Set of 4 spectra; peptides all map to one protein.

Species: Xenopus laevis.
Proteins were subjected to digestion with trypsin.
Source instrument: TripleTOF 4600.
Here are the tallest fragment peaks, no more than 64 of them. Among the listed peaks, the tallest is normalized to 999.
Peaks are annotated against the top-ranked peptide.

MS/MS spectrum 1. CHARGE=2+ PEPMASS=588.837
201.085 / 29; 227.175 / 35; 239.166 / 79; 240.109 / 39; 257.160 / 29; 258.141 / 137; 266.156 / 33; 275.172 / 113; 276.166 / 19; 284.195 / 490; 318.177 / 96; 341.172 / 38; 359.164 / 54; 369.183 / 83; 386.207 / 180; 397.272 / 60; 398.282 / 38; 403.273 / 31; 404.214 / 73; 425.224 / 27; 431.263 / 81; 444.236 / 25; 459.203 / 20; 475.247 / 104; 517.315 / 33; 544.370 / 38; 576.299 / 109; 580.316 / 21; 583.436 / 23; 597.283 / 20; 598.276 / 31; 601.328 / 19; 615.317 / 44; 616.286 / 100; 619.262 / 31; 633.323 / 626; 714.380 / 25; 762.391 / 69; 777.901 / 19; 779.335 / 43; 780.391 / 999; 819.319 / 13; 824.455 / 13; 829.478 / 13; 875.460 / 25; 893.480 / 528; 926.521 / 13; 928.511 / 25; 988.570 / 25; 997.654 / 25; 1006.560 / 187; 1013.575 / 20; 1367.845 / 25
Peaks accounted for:
227.175 → int IL
257.160 → y2-H2O
275.172 → y2
284.195 → b3
386.207 → y3-H2O
404.214 → y3
431.263 → int LLFG
475.247 → y4
576.299 → y5
580.316 → p-NH3++
615.317 → y6-H2O
633.323 → y6
780.391 → y7
875.460 → y8-H2O
893.480 → y8
1006.560 → y9
Peptide: GILLFGTAEQK
Estimated probability: 99%

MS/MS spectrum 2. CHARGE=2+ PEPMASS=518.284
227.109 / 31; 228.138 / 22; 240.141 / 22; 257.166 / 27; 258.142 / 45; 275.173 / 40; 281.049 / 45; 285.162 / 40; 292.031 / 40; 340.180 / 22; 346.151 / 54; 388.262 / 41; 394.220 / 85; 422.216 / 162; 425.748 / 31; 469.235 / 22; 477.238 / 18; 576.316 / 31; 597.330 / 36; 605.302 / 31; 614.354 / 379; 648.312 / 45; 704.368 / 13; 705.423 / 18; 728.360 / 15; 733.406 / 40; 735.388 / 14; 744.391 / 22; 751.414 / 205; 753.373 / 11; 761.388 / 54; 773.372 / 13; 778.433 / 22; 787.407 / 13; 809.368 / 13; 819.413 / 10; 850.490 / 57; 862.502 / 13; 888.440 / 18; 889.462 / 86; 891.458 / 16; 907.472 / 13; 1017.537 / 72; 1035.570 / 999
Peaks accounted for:
228.138 → int QV
257.166 → a3
258.142 → y2-NH3
275.173 → y2
285.162 → b3
388.262 → y3
394.220 → a4
422.216 → b4
425.748 → y7++
597.330 → y5-NH3
614.354 → y5
648.312 → b6
733.406 → y6-H2O
751.414 → y6
761.388 → b7
850.490 → y7
889.462 → b8
1035.570 → p
Peptide: GQVHPELQK
Estimated probability: 99%

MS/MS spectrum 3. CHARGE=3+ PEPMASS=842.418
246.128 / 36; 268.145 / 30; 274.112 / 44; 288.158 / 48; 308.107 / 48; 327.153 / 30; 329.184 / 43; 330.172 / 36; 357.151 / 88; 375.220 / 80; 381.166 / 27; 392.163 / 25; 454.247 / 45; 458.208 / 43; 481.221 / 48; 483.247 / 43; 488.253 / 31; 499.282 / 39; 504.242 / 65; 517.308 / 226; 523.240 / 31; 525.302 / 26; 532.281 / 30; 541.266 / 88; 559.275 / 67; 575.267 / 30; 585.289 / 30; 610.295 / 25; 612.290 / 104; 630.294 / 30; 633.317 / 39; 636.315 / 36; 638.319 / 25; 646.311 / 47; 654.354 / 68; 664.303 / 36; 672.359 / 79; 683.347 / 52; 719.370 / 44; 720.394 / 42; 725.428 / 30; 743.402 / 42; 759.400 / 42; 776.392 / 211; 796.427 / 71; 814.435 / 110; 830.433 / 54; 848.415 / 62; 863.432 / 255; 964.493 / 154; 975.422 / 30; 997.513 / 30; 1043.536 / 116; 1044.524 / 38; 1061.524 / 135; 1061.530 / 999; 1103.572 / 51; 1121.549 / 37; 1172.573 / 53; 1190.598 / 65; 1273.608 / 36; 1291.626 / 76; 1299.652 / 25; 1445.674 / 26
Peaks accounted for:
329.184 → b4
517.308 → y5
541.266 → b6-H2O
559.275 → b6
646.311 → y13++
654.354 → b7-H2O
672.359 → b7
719.370 → y7
743.402 → b8
776.392 → y8
796.427 → b9-H2O
814.435 → b9
863.432 → y9
1061.524 → y11
1121.549 → b11
1172.573 → y12-H2O
1273.608 → y13-H2O
1291.626 → y13
Peptide: LASGETIAAFC[Carbamidomethyl]LTEPTSGSDAASIR
Estimated probability: 99%

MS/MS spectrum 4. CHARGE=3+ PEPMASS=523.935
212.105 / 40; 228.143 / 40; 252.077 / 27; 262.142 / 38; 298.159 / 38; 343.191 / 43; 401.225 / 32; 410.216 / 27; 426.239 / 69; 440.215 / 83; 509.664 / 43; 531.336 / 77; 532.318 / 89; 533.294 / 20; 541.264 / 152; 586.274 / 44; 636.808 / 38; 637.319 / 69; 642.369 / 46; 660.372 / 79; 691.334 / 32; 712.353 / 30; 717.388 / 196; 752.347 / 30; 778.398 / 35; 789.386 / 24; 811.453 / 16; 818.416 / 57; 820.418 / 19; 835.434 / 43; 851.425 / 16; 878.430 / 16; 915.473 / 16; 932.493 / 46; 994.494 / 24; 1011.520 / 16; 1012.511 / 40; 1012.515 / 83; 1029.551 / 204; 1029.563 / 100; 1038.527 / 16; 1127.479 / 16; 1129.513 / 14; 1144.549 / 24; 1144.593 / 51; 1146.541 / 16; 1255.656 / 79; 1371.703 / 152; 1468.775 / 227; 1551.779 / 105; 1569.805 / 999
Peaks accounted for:
262.142 → y2
401.225 → y3-NH3
426.239 → b4
440.215 → int PVQD
531.336 → y4
541.264 → b5
636.808 → y11++
642.369 → y5-H2O
660.372 → y5
712.353 → b13++
717.388 → y6
752.347 → b7
915.473 → y8-NH3
932.493 → y8
1011.520 → y9-H2O
1012.511 → y9-NH3
1029.551 → y9
1144.549 → y10
1371.703 → y12
1468.775 → y13
1569.805 → p
Peptide: TPVQDPNTGEIRDK
Estimated probability: 99%

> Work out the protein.
Very long-chain specific acyl-CoA dehydrogenase, mitochondrial (acadvl.L, A0A1L8H4A9).

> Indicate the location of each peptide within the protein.
GILLFGTAEQK (172-182), LASGETIAAFCLTEPTSGSDAASIR (189-213), TPVQDPNTGEIRDK (249-262), GQVHPELQK (506-514).

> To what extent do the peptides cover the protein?
Coverage by residue: 59 of 638 (9%).